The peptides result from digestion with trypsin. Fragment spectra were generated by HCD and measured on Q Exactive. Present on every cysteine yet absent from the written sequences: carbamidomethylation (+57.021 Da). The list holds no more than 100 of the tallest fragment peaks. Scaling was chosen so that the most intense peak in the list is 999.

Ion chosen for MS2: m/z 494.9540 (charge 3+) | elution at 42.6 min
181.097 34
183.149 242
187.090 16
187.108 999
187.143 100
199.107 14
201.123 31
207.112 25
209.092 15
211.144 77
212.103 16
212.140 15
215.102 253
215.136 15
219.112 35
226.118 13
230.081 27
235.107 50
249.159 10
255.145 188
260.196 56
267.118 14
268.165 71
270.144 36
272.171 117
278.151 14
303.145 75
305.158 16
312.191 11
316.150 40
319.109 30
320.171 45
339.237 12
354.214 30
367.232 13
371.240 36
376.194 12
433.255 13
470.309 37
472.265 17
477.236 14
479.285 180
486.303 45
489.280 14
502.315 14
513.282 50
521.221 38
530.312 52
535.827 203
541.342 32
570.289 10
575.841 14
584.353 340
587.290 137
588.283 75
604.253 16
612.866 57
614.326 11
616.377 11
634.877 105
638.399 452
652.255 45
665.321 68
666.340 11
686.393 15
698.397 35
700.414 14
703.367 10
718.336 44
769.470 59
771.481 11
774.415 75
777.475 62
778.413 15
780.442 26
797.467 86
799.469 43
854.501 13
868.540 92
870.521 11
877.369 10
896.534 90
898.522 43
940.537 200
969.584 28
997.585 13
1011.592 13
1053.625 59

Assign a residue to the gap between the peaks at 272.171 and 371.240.
Observed 99.069, residue mass 99.068, matched to valine (V).

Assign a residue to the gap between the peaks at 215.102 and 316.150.
The interval measures 101.048 and matches threonine (T), residue mass 101.048.

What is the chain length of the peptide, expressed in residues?
A total of 13 residues.

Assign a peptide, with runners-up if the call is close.
DVTPIYRPAVVPR
Confidence: high, 99%
Also possible: none close

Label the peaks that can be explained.
- 272.17: y2
- 371.24: y3
- 470.31: y4
- 541.34: y5
- 638.40: y6
- 479.29: y8^2
- 535.83: y9^2
- 584.35: y10^2
- 634.88: y11^2
- 215.10: b2
- 316.15: b3
- 255.15: y2-NH3
- 354.21: y3-NH3
- 777.48: y7-NH3
- 940.54: y8-NH3
- 1053.63: y9-NH3
- 575.84: y10-NH3^2
- 187.11: a2
- 489.28: prec-NH3^3
- 181.10: int. TP-H2O
- 183.15: int. PI-CO
- 199.11: int. TP
- 201.12: int. VT
- 211.14: int. PI
- 268.17: int. PAV
- 312.19: int. TPI
- 320.17: int. YR
- 367.23: int. PAVV
- 433.26: int. IYR
- 530.31: int. PIYR
- 698.40: int. PIYRPA
Another precursor seems to contribute: RAPFDMFEPNKK, 3+, precursor 493.92. Ions: b4 472.27, y4 486.30, b5 587.29, b6 718.34